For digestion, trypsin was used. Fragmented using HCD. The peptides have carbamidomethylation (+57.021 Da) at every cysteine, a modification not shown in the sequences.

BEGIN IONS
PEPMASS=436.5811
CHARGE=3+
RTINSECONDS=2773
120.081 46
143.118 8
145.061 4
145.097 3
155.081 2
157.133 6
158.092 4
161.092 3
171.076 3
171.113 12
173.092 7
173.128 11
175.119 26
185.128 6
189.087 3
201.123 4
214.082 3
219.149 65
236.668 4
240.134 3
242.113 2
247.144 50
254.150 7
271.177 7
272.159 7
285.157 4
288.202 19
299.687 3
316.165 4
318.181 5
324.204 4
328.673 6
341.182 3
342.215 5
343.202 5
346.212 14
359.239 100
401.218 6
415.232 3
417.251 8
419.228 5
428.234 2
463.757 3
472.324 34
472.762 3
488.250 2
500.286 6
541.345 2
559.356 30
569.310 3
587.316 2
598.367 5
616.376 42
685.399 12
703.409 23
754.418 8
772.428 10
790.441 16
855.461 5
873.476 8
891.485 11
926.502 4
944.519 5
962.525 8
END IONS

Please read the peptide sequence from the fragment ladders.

Precursor: m/z 436.5811; charge: 3+; neutral mass: 1306.721 Da.

y ions: C-terminus first, starting mass water plus a proton (19.018):
y1 175.119: +156.101 = R
y2 288.202: +113.083 = L/I
y3 359.239: +71.037 = A
y4 472.324: +113.085 = L/I
y5 559.356: +87.032 = S
y6 616.376: +57.020 = G
y7 703.409: +87.033 = S
y8 790.441: +87.032 = S
y9 891.485: +101.044 = T
y10 962.525: +71.040 = A
MH+ exceeds the last y ion by 345.20, corresponding to residues left unassigned

Take a proton (1.007) as the start and read the b series from the N-terminus:
b2 247.144: +246.137 = a gap that fits F + V (order open)
b3 346.212: +99.068 = V
b4 417.251: +71.039 = A

Partial sequence: (246.137 Da)VATSSGSLALR. L is written for L/I.

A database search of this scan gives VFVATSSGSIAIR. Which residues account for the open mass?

VF weighs 246.137, for the gap of 246.137.
The whole peptide comes to 1306.725 Da, against 1306.721 measured.

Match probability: 99%
Fragment ions: 359.239: y3 | 219.149: a2 | 247.144: b2 | 120.081: Imm-F | 616.376: y6 | 472.324: y4 | 559.356: y5 | 175.119: y1 | 703.409: y7 | 288.202: y2 | 790.441: y8 | 346.212: b3 | 171.113: VA internal | 685.399: y7-H2O | 891.485: y9 | 173.128: SI-CO internal | 772.428: y8-H2O | 143.118: VA-CO internal | 962.525: y10 | 417.251: b4 | 873.476: y9-H2O | 272.159: VAT internal | 254.150: VAT-H2O internal | 173.092: AT internal | 271.177: y2-NH3 | 157.133: IA-CO internal | 185.128: IA internal | 500.286: b5-H2O | 598.367: y6-H2O | 419.228: FVAT internal | 342.215: y3-NH3 | 343.202: y7-H2O(2+) | 944.519: y10-H2O | 318.181: FVA internal | 236.668: y4(2+) | 145.061: SG internal | 201.123: SI internal | 158.092: y1-NH3 | 161.092: TS-CO internal | 299.687: y6-H2O(2+) | 472.762: y10-H2O(2+) | 171.076: TS-H2O internal | 189.087: TS internal | 145.097: AT-CO internal | 155.081: AT-H2O internal | 587.316: b6-H2O | 541.345: y5-H2O